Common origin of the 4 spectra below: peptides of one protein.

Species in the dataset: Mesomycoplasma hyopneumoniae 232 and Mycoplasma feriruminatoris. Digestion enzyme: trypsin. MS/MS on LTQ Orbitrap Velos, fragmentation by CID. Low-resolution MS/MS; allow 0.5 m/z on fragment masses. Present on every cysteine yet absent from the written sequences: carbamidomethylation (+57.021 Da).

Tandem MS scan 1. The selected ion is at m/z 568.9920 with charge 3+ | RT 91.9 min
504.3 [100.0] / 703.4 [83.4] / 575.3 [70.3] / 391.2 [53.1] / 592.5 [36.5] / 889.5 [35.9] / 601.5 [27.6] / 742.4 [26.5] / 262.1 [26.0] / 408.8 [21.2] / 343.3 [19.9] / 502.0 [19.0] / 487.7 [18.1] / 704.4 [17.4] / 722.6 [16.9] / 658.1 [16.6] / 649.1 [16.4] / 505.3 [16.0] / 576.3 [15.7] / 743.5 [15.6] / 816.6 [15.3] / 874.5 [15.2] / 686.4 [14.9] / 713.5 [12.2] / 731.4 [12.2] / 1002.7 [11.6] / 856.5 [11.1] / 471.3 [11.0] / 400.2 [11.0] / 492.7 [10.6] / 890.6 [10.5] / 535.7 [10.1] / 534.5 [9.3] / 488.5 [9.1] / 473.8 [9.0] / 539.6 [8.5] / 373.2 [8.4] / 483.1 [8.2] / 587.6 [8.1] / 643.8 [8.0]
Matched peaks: 262.1 (y2), 391.2 (y3), 504.3 (y4), 575.3 (y5), 703.4 (y6), 816.6 (y7), 408.8 (y7^2+), 400.2 (b4), 471.3 (b5), 742.4 (b8), 889.5 (b9), 1002.7 (b10), 502.0 (b10^2+), 601.5 (b12^2+), 658.1 (b13^2+), 722.6 (b14^2+), 373.2 (y3-H2O), 686.4 (y6-NH3), 592.5 (b12-H2O^2+), 649.1 (b13-H2O^2+), 713.5 (b14-H2O^2+), 505.3 (y4 isotope), 576.3 (y5 isotope), 704.4 (y6 isotope), 743.5 (b8 isotope), 890.6 (b9 isotope)
Peptide call: KTGIAGTLFLQALESR
Confidence in the match: near certain
Competing matches: none in contention

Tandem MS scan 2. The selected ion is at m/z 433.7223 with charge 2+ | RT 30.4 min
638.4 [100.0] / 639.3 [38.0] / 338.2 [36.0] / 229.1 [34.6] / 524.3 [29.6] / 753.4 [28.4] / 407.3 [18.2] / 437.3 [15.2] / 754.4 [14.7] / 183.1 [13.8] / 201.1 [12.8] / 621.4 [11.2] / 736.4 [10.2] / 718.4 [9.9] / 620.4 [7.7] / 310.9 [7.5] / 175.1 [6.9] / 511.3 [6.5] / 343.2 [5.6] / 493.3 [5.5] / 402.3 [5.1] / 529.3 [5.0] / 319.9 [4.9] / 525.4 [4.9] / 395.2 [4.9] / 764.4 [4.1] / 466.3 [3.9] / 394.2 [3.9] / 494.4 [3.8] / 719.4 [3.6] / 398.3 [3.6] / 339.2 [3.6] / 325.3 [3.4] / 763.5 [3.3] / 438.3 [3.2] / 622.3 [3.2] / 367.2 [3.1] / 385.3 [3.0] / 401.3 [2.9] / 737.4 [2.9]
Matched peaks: 175.1 (y1), 338.2 (y2), 437.3 (y3), 524.3 (y4), 638.4 (y5), 319.9 (y5^2+), 753.4 (y6), 229.1 (b2), 343.2 (b3), 529.3 (b5), 620.4 (y5-H2O), 621.4 (y5-NH3), 736.4 (y6-NH3), 325.3 (b3-H2O), 511.3 (b5-H2O), 201.1 (a2), 438.3 (y3 isotope), 525.4 (y4 isotope), 622.3 (y5-NH3 isotope), 639.3 (y5 isotope), 737.4 (y6-NH3 isotope), 754.4 (y6 isotope)
Peptide call: LDNSVYR
Confidence in the match: near certain
Competing matches: none in contention

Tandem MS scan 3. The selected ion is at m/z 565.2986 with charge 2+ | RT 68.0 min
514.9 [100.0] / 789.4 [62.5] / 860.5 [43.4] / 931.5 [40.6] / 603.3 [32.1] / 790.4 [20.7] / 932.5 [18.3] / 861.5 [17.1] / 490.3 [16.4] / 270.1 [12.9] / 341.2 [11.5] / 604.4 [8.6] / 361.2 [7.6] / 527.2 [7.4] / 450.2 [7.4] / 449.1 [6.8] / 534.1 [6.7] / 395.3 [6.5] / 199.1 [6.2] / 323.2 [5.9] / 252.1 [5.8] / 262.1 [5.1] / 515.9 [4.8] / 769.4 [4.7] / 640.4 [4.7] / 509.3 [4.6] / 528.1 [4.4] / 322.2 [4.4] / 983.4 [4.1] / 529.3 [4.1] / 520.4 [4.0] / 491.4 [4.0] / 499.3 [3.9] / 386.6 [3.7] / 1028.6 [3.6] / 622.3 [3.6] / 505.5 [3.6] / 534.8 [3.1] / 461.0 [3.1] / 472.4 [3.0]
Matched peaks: 262.1 (y2), 361.2 (y3), 490.3 (y4), 603.3 (y5), 789.4 (y6), 395.3 (y6^2+), 860.5 (y7), 931.5 (y8), 1028.6 (y9), 514.9 (y9^2+), 199.1 (b2), 270.1 (b3), 341.2 (b4), 527.2 (b5), 640.4 (b6), 769.4 (b7), 983.4 (b9), 252.1 (b3-H2O), 323.2 (b4-H2O), 509.3 (b5-H2O), 622.3 (b6-H2O), 499.3 (a5), 491.4 (y4 isotope), 604.4 (y5 isotope), 790.4 (y6 isotope), 861.5 (y7 isotope), 932.5 (y8 isotope)
Peptide call: TPAAWLEVDK
Confidence in the match: near certain
Competing matches: none in contention

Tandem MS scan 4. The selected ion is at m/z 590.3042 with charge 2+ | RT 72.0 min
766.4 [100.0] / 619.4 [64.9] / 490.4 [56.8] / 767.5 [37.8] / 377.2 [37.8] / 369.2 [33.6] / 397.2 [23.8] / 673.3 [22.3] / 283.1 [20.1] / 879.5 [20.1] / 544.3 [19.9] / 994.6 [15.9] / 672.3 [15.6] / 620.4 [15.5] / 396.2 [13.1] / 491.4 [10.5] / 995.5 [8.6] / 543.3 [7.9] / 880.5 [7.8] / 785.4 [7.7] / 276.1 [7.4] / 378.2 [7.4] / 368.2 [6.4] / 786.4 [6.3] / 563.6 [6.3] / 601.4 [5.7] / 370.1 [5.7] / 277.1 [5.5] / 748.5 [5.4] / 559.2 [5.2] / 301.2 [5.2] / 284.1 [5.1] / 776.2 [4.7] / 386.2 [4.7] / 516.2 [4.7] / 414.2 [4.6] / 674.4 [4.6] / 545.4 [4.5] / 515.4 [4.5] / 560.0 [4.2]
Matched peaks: 276.1 (y2), 377.2 (y3), 490.4 (y4), 619.4 (y5), 766.4 (y6), 879.5 (y7), 994.6 (y8), 301.2 (b3), 414.2 (b4), 601.4 (y5-H2O), 748.5 (y6-H2O), 283.1 (b3-H2O), 396.2 (b4-H2O), 397.2 (b4-NH3), 543.3 (b5-H2O), 544.3 (b5-NH3), 672.3 (b6-H2O), 673.3 (b6-NH3), 785.4 (b7-H2O), 386.2 (a4), 378.2 (y3 isotope), 491.4 (y4 isotope), 545.4 (b5-NH3 isotope), 620.4 (y5 isotope), 674.4 (b6-NH3 isotope), 767.5 (y6 isotope), 880.5 (y7 isotope), 995.5 (y8 isotope)
Peptide call: QGDIFELTTR
Confidence in the match: near certain
Competing matches: none in contention

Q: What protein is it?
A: Small ribosomal subunit protein uS4 (rpsD, Q5ZZW4, Mesomycoplasma hyopneumoniae).

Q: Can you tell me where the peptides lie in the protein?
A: KTGIAGTLFLQALESR (80-95), LDNSVYR (96-102), QGDIFELTTR (137-146), TPAAWLEVDK (165-174).

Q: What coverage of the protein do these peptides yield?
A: In residues: 43 of 205, or 21%.